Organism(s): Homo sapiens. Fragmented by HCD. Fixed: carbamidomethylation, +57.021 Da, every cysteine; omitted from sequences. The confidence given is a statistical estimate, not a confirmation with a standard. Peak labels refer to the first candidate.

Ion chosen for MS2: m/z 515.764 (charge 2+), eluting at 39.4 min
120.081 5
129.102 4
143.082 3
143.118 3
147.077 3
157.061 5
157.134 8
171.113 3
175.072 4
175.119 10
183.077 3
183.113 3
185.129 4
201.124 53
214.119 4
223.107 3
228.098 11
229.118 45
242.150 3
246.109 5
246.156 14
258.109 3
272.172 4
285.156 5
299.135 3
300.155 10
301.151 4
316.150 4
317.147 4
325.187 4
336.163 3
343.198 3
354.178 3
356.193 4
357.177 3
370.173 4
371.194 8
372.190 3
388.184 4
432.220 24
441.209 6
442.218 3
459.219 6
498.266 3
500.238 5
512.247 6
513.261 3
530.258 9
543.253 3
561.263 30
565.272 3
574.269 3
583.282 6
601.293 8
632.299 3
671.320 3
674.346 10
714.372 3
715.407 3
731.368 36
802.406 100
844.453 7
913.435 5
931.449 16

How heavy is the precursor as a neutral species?
1029.513 Da, which is the difference m/z − 1.00728 multiplied by 2.

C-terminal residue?
R = arginine.

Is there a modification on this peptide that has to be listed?
Modifications to report: none.

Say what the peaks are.
- y1 +R, 175.119
- y2 +A, 246.156
- y4 +GE, 432.220
- y5 +E, 561.263
- y6 +L, 674.346
- y7 +G, 731.368
- y8 +A, 802.406
- y9 +E, 931.449
- b2 +VE, 229.118
- b3 +A, 300.155
- b4 +G, 357.177
- y5-H2O, 543.253
- y9-H2O, 913.435
- a2, 201.124
- internal GL-CO, 143.118
- internal GL, 171.113
- internal AGL, 242.150
- internal EAG, 258.109
- internal EAGL, 371.194

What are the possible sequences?
VEAGLEGEAR
Assignment confidence: 99%

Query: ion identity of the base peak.
The peak at m/z 802.406 is assigned to y8, which represents the last 8 residues (AGLEGEAR), charge 1+.